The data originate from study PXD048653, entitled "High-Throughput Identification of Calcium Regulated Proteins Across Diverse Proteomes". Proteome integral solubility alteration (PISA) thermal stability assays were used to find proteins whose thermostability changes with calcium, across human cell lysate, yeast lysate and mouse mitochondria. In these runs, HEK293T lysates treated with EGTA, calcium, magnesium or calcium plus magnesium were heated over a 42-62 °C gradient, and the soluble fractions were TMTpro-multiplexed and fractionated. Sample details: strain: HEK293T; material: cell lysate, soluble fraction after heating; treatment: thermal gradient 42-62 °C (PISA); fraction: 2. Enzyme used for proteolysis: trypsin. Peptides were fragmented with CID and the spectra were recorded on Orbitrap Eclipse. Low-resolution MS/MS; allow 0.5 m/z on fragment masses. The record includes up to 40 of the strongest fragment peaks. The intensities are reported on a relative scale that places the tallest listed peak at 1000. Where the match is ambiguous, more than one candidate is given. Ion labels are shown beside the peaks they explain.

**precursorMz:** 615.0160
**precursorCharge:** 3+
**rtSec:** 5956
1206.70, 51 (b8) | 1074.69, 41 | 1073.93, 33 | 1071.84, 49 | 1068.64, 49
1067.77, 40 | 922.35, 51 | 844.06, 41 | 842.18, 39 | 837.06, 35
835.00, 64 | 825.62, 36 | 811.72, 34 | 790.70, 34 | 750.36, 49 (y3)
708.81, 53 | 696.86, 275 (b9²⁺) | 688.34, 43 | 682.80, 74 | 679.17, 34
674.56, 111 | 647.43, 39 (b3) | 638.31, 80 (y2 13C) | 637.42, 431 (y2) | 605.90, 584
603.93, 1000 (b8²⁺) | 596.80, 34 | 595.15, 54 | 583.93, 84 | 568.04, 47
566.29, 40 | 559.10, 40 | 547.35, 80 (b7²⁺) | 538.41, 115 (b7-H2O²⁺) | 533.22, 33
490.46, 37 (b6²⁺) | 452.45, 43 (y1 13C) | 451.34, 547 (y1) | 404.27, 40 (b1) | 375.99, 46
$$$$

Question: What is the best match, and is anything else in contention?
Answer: (+304.21)-VQDFQGNLWK(+304.21) (99%)

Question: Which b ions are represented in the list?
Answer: b1, b3, b6, b7, b8 and b9.